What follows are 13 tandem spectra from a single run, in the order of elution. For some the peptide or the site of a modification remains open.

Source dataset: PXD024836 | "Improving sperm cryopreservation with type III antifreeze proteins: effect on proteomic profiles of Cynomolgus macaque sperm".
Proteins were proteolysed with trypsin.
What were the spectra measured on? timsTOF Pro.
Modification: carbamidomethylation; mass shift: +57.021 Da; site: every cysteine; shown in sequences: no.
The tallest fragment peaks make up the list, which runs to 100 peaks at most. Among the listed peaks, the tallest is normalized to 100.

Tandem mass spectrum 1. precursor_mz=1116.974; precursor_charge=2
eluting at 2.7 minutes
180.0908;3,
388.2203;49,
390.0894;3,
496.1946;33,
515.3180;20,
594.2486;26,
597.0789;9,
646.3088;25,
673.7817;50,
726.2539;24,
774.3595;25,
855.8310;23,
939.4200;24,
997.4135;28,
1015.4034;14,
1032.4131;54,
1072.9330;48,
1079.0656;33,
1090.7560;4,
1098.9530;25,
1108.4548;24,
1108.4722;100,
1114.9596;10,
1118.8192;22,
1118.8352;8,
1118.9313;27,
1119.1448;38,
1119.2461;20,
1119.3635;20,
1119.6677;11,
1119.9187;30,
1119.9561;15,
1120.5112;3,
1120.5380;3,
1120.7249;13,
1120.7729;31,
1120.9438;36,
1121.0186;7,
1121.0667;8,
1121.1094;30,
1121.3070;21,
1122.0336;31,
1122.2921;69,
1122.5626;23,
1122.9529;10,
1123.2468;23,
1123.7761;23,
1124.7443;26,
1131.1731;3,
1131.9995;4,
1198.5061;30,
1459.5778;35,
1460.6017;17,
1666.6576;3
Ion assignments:
- 388.22: y4
- 646.31: y7
- 774.36: y8
- 1032.41: b10
- 1459.58: b14
- 1015.40: b20++
- 1198.51: b12-H2O
- 1108.47: precursor-NH3++
Candidates:
1) GGQDHHGTQNPSQDQGNSPSGK 0.60
2) none of these 0.40

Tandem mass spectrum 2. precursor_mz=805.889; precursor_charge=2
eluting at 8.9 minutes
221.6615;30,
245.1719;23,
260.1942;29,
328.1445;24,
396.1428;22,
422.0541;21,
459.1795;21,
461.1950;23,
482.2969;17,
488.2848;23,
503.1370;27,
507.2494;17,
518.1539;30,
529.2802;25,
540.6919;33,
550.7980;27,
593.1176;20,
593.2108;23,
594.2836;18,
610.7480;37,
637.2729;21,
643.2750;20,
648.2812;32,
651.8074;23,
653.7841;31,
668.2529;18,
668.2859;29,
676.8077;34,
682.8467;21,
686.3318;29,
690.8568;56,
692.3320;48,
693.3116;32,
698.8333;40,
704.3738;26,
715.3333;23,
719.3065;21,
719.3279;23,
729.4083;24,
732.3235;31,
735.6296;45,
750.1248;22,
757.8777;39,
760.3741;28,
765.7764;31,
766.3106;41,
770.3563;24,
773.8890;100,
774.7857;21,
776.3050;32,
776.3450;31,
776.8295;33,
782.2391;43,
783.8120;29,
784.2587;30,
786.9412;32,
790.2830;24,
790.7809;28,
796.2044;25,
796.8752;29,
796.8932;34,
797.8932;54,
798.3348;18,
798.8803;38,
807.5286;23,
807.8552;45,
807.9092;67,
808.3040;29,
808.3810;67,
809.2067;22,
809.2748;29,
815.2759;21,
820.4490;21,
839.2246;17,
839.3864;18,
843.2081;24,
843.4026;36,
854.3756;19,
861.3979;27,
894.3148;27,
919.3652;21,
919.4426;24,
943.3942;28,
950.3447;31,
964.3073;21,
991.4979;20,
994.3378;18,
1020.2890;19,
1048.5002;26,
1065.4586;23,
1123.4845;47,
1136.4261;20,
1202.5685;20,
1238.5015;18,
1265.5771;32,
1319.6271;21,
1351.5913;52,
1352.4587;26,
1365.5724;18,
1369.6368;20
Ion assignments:
- 260.19: y2
- 704.37: y6
- 1048.50: y9
- 692.33: b6
- 1123.48: b10
- 1238.50: b11
- 1351.59: b12
- 1319.63: y12-CH4SO
- 610.75: b11-H2O++
- 773.89: precursor-CH4SO++
- 796.89: precursor-H2O++
Candidates:
1) KVTSM[Oxidation]ESQTDDIIK 0.90

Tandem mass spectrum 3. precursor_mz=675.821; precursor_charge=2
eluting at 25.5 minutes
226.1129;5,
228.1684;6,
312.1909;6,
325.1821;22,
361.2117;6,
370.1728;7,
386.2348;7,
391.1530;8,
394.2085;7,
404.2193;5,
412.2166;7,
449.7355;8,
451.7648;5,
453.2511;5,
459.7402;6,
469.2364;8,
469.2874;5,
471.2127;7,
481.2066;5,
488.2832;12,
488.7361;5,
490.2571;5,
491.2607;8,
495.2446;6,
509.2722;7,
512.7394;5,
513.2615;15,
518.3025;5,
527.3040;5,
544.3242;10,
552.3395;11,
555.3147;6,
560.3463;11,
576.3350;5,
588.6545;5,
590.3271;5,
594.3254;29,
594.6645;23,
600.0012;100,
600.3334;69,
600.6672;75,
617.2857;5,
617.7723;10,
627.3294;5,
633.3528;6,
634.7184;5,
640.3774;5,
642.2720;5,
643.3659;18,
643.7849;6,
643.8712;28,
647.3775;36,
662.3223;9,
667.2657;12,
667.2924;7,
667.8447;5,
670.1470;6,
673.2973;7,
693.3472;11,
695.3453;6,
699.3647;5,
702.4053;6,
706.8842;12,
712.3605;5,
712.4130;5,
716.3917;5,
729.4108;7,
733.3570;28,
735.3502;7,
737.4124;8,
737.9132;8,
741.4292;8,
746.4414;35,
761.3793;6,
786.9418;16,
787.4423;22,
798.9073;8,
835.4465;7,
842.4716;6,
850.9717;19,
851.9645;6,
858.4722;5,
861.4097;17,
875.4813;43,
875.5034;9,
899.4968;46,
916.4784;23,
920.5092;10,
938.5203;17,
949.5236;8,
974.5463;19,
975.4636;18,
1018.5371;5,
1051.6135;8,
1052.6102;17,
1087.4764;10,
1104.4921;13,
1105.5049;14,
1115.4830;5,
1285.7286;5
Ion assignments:
- 662.32: y5
- 733.36: y6
- 861.41: y7
- 975.46: y8
- 1104.49: y9
- 1087.48: y9-NH3
- 617.29: y10-H2O++
- 617.77: y10-NH3++
- 667.29: precursor-NH3++
- 1105.50: y9 isotope
Candidates:
1) VFENQANMLER 0.90
Apparently also in the isolation window: KVPQVSTPTLVEVSRSLGK [z=3] - b2 228.17, b5 552.34, y5 560.35, y6 647.38, y7 746.44, y8 875.48, b9 938.52, y9 974.55, y12 1285.73

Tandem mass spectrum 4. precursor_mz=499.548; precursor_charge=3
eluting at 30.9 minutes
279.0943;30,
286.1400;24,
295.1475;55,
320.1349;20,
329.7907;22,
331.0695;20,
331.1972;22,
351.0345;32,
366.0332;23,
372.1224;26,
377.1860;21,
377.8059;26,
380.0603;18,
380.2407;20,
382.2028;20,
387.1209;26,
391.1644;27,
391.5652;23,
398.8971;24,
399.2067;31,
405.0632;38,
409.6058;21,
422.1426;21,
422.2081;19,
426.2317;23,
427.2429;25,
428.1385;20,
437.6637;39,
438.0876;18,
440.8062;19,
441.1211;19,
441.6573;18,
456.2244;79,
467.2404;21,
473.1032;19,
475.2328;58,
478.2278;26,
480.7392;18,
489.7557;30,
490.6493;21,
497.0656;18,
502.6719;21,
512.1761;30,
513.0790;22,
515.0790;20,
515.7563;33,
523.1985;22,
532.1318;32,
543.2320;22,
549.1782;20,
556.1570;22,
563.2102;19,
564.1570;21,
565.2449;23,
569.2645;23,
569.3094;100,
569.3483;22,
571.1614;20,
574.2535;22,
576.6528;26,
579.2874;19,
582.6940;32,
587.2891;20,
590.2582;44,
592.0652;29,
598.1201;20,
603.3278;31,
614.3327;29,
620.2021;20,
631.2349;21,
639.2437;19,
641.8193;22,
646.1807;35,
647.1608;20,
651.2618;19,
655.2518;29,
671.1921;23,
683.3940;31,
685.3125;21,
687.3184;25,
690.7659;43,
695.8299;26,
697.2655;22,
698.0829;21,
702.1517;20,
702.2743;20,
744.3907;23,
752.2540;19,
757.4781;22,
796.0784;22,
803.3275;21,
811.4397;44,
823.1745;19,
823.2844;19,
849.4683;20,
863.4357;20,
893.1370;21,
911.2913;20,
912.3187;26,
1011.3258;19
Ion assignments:
- 399.21: y3
- 456.22: y4
- 569.31: y5
- 811.44: y7
- 279.09: b2
- 295.15: y2-NH3
Candidates:
1) YDEMM[Oxidation]ELLGSHR 0.55
2) YDEM[Oxidation]MELLGSHR 0.35

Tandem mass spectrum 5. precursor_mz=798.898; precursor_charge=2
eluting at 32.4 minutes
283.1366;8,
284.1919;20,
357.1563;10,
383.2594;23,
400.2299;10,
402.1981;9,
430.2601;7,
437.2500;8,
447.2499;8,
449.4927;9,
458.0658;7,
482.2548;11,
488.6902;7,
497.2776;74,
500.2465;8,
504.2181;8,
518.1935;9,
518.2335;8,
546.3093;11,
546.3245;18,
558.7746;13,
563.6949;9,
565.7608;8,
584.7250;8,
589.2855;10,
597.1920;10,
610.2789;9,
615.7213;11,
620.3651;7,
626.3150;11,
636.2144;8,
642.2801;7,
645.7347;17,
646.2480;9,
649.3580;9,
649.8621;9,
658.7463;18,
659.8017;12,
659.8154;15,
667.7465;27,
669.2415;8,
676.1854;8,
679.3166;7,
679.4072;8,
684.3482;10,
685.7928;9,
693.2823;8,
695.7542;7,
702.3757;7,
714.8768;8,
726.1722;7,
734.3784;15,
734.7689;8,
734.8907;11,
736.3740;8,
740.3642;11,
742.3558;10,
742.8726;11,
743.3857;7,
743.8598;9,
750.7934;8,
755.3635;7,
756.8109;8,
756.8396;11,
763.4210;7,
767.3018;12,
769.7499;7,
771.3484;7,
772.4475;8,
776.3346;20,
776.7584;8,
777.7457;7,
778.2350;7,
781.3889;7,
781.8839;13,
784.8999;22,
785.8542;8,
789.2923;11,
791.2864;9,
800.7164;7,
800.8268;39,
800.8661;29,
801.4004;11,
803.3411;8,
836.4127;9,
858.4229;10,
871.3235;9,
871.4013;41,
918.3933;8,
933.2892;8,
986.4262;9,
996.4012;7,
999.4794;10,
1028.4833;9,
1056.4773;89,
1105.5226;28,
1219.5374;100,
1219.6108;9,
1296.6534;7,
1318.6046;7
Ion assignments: no assignments
Candidates: no peptide assigned

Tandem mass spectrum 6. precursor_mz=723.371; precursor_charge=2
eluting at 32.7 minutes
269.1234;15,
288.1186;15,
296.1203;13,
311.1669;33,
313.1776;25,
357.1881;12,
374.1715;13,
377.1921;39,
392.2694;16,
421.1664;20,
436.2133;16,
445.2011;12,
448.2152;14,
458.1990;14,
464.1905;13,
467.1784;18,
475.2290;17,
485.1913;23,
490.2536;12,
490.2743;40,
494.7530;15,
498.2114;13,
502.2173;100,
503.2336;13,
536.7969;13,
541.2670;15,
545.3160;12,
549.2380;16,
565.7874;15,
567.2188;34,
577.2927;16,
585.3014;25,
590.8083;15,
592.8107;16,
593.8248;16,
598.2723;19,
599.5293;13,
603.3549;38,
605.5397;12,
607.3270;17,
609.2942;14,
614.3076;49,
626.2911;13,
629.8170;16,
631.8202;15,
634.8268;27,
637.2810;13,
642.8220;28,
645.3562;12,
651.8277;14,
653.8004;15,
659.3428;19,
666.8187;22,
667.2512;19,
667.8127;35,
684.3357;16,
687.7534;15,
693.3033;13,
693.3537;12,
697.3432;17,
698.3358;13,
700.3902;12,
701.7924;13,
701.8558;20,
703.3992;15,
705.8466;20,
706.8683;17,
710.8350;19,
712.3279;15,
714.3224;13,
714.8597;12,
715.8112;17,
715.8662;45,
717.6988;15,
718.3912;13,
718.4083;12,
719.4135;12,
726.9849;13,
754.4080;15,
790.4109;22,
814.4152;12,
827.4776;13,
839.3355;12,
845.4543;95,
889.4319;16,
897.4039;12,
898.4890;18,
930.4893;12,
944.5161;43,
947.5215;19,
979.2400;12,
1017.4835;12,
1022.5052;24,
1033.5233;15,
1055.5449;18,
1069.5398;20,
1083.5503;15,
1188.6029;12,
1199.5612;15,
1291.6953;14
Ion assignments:
- 377.19: y3
- 490.27: y4
- 603.35: y5
- 845.45: y7
- 944.52: y8
- 536.80: y9++
- 593.82: y10++
- 502.22: b5
- 1069.54: b10
- 1055.54: y9-NH3
- 585.30: y10-NH3++
- 485.19: b5-NH3
- 712.33: b7-NH3
- 714.86: precursor-NH3++
Candidates:
1) TSANQVQNIIMAR 0.99

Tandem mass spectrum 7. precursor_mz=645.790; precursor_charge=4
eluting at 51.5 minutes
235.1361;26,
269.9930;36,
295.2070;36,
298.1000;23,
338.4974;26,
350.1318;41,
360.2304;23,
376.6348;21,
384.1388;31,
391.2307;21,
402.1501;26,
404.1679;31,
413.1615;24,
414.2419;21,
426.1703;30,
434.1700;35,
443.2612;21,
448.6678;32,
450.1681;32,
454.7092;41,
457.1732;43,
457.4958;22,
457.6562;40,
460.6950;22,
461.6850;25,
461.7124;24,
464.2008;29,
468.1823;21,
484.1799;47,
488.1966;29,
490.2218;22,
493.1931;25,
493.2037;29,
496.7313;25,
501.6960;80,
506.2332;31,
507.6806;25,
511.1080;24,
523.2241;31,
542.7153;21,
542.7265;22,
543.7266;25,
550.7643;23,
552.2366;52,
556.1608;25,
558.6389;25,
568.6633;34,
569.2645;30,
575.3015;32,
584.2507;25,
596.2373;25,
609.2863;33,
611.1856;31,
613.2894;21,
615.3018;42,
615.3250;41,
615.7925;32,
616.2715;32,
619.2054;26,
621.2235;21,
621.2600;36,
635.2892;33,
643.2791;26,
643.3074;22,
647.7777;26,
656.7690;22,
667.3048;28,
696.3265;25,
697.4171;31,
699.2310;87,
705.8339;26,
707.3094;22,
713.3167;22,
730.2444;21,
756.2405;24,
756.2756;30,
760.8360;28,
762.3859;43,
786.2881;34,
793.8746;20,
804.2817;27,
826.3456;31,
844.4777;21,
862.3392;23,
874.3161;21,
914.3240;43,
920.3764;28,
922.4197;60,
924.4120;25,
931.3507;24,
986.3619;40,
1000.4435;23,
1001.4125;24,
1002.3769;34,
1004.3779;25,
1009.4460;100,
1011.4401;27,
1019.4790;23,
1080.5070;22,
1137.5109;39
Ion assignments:
- 391.23: y3
- 615.33: y5
- 762.39: y6
- 922.42: y7
- 461.71: y7++
- 1009.45: y8
- 1137.51: y9
- 569.26: y9++
- 402.15: b7++
- 931.35: b8
- 1002.38: b9
- 501.70: b9++
- 696.33: y12-NH3++
- 699.23: b6-NH3
- 914.32: b8-NH3
- 457.17: b8-H2O++
- 457.66: b8-NH3++
- 493.19: b9-NH3++
- 542.73: b10-NH3++
- 621.26: b12-H2O++
- 656.77: b13-H2O++
- 713.32: b14-H2O++
- 468.18: internal-HDSQ
Candidates:
1) QTM[Oxidation]SHDSQAVASALQSCFSHLMK 0.90

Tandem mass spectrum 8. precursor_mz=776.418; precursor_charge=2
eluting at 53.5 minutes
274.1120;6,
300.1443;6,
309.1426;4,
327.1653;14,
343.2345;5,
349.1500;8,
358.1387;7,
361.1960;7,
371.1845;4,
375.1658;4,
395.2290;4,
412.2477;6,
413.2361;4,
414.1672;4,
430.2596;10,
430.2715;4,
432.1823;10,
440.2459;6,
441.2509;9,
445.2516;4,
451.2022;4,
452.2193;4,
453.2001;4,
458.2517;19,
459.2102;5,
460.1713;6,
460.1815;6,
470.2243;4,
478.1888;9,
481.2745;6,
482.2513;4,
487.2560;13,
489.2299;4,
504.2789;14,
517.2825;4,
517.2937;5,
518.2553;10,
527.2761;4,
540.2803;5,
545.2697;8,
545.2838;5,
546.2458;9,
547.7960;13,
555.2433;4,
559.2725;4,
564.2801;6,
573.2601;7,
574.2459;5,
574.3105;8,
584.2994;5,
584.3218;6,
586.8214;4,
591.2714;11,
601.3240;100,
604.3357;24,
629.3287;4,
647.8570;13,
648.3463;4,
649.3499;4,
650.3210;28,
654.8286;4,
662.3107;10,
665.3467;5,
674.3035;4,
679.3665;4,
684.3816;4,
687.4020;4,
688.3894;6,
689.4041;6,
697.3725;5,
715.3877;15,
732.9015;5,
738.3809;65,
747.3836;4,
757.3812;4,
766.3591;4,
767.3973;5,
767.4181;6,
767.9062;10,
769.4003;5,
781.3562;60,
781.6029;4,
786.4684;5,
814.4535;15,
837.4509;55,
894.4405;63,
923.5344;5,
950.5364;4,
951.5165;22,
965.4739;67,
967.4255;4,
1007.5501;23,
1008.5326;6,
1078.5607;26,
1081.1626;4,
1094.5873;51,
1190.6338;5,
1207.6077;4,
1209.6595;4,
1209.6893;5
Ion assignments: no assignments
Candidates: unassigned

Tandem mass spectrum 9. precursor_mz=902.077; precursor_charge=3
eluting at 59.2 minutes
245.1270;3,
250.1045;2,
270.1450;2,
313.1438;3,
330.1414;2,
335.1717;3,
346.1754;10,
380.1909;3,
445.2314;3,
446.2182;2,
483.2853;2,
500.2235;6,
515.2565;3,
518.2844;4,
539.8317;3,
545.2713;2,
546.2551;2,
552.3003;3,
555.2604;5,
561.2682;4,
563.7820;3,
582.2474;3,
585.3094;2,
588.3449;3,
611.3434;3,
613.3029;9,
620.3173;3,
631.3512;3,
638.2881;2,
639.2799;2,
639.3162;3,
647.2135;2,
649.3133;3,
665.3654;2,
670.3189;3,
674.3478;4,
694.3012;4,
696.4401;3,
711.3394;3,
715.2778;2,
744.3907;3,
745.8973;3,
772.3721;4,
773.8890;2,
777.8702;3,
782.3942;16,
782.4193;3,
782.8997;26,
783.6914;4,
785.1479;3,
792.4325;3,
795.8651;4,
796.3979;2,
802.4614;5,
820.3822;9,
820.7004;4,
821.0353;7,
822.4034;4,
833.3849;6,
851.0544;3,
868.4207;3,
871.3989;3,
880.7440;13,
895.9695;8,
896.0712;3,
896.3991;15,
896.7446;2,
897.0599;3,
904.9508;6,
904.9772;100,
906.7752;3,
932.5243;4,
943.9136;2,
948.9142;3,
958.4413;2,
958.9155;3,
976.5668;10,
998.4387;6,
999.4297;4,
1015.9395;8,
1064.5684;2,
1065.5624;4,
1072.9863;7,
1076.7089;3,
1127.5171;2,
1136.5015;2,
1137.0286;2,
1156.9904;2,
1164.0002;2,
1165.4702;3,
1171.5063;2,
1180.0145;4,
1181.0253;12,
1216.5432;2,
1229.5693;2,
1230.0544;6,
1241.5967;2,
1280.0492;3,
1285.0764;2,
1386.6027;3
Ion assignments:
- 822.40: y7
- 795.87: y14++
- 958.44: y17++
- 1015.94: y18++
- 1136.50: y20++
- 1180.01: y21++
- 1229.57: y22++
- 346.18: b3
- 561.27: b5
- 674.35: b6
- 1386.60: b13
- 998.44: b18++
- 1127.52: y20-H2O++
- 1171.51: y21-NH3++
- 782.39: b8-CH4SO
- 880.74: precursor-CH4SO+++
- 896.07: precursor-H2O+++
- 896.40: precursor-NH3+++
Candidates:
1) M[Oxidation]VVSQIDGHMSGQMVEHLMNSVMK 0.90

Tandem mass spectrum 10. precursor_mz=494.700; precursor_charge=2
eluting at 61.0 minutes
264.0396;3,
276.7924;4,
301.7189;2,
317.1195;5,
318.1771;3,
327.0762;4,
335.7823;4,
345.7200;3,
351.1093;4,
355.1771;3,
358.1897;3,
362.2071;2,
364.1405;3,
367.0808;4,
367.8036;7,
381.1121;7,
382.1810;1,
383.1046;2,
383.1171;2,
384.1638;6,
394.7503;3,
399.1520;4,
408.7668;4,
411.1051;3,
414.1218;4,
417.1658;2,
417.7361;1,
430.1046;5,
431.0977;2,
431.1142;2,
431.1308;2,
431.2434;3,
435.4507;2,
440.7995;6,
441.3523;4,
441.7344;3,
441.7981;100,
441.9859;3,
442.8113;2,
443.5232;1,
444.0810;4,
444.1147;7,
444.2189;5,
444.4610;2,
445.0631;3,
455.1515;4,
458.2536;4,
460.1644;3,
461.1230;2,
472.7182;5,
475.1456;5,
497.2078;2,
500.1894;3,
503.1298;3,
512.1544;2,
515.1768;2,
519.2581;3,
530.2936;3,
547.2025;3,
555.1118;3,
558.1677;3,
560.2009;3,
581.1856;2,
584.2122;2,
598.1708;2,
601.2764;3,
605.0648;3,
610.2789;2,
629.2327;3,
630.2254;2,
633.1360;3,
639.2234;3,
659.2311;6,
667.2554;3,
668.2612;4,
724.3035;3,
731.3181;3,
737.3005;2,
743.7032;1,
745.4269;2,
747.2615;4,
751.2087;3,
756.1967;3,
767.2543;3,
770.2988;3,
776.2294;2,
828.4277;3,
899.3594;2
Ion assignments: no assignments
Candidates: none found

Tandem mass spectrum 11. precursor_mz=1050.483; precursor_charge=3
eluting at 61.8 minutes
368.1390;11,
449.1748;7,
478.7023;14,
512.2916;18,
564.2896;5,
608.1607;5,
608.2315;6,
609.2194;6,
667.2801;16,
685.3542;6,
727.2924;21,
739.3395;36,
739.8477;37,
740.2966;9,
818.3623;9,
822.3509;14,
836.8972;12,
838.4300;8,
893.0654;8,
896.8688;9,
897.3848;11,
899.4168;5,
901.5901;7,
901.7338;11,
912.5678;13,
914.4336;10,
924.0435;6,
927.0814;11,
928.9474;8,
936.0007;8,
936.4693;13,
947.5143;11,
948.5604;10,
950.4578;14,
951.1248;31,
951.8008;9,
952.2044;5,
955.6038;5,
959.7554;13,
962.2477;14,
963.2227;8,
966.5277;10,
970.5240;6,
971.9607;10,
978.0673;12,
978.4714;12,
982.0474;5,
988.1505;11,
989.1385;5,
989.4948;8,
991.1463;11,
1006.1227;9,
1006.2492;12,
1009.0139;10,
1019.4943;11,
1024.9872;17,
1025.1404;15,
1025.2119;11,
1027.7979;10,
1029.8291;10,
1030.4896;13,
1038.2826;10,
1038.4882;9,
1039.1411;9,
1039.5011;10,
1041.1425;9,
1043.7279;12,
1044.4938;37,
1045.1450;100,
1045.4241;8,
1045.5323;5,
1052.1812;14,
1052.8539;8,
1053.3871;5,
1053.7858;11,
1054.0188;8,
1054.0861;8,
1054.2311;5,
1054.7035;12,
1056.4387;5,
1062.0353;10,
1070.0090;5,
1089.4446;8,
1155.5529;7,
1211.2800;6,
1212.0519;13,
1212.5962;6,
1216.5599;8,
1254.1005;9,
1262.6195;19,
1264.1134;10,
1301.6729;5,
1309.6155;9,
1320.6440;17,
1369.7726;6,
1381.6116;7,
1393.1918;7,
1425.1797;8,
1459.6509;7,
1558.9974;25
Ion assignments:
- 685.35: y6
- 1045.53: y10
- 739.34: y14++
- 818.36: y16++
- 1155.55: y21++
- 1262.62: y23++
- 1425.18: y26++
- 950.46: y26+++
- 727.29: b7
- 1459.65: y14-H2O
- 1254.10: y23-NH3++
- 608.23: b6-H2O
- 609.22: b6-NH3
- 822.35: b8-H2O
- 1044.49: precursor-H2O+++
- 739.85: y14++ isotope
Candidates:
1) EGNPNNTLDFLWLGTPSTM[Oxidation]TTSASSHLNK 0.90

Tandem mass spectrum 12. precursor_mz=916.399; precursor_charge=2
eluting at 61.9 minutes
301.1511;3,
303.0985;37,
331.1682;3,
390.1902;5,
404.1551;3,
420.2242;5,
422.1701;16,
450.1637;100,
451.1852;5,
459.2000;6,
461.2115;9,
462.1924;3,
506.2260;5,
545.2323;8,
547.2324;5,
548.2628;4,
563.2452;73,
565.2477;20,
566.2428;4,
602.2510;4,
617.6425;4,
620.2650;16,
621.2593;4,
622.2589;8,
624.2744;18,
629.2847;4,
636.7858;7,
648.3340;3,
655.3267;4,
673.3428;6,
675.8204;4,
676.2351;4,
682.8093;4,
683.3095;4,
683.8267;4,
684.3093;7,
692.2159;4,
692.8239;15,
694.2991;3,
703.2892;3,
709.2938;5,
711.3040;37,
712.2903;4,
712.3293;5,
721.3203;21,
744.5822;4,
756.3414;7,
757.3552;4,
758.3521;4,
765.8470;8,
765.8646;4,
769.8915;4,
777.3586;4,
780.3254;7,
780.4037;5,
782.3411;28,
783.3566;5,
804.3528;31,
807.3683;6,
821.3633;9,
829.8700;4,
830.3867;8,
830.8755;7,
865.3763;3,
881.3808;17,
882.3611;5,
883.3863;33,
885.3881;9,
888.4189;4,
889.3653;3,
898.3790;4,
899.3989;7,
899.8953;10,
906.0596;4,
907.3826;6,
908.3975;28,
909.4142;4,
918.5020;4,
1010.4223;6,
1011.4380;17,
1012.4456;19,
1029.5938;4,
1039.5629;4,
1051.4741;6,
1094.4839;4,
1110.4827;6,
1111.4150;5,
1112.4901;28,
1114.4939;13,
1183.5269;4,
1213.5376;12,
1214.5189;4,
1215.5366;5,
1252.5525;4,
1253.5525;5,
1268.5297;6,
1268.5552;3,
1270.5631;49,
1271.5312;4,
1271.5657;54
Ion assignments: no assignments
Candidates: no peptide assigned

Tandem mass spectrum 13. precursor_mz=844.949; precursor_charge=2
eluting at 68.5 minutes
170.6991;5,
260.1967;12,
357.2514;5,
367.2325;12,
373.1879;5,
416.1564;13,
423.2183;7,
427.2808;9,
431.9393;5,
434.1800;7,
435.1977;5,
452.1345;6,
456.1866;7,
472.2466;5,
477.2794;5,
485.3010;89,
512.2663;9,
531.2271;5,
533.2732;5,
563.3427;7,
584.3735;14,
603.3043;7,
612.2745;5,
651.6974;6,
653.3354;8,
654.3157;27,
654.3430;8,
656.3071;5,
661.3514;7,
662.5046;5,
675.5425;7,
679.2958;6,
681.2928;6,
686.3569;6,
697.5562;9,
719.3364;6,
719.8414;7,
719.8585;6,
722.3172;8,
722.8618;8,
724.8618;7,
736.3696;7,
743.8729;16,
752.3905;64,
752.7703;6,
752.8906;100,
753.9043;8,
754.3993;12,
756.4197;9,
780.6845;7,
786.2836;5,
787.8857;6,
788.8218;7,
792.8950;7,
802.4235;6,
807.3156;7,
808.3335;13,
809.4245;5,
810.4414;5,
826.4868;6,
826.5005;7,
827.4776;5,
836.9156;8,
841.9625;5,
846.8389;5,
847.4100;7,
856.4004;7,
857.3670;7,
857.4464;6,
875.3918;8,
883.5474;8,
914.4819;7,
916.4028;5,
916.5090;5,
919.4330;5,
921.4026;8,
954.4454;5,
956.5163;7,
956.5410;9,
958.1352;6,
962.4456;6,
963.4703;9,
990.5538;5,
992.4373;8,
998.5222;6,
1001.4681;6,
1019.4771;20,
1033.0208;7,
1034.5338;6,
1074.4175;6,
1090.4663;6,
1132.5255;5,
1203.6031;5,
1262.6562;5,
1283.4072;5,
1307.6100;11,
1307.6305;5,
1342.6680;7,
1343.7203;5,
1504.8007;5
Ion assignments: no assignments
Candidates: no peptide assigned